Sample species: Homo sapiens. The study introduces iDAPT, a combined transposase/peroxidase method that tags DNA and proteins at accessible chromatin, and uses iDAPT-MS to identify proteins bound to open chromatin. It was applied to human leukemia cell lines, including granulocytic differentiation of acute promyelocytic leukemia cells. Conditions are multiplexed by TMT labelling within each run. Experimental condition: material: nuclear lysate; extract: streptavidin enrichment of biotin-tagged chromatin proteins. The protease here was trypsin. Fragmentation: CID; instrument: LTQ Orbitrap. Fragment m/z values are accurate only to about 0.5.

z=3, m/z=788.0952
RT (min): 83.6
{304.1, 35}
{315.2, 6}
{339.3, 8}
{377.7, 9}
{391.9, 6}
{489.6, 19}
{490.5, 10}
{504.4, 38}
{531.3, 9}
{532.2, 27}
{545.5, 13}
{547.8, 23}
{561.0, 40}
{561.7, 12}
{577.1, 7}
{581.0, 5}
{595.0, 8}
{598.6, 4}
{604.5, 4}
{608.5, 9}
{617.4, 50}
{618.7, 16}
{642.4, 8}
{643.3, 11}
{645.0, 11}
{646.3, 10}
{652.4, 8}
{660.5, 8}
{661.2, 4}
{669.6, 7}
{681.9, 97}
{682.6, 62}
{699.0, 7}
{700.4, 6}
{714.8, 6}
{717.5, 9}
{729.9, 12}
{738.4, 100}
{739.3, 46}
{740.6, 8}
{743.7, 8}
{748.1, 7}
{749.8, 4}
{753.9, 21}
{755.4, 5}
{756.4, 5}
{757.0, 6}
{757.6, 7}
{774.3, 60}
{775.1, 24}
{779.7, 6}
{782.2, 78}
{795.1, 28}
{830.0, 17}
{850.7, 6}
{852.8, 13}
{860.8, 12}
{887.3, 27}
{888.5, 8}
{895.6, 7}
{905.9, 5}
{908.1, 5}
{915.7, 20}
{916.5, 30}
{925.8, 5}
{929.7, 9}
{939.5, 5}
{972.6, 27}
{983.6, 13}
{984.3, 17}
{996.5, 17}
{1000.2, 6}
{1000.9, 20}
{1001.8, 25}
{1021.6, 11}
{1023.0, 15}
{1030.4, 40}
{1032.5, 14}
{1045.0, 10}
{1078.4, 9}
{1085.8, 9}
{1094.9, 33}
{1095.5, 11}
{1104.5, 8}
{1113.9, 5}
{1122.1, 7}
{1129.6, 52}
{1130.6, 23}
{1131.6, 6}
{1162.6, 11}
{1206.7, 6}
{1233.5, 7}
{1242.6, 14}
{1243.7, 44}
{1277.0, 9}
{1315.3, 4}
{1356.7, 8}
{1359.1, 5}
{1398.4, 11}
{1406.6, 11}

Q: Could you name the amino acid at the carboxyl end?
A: The residue is arginine (R).

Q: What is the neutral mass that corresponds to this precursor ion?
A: Take the m/z, subtract 1.00728, multiply what remains by 3, and you get 2361.264 Da.

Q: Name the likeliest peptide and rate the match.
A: [TMT6plex]-INGMHPQLLELLNQLDER (99%)

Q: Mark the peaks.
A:
- 304.1: y2
- 315.2: a1
- 504.4: b7 2+
- 532.2: y4
- 561.0: b8 2+
- 617.4: b9 2+
- 643.3: y5-NH3
- 660.5: y5
- 681.9: b10 2+
- 738.4: b11 2+
- 756.4: y6-H2O
- 774.3: y6
- 775.1: y6 isotope
- 795.1: b12 2+
- 887.3: y7
- 888.5: y7 isotope
- 972.6: b15 2+
- 1030.4: b16 2+
- 1094.9: b17 2+
- 1129.6: y9
- 1130.6: y9 isotope
- 1233.5: b9
- 1242.6: y10

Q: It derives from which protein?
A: Hepatocyte growth factor-regulated tyrosine kinase substrate (HGS, O14964), residues 446 to 463.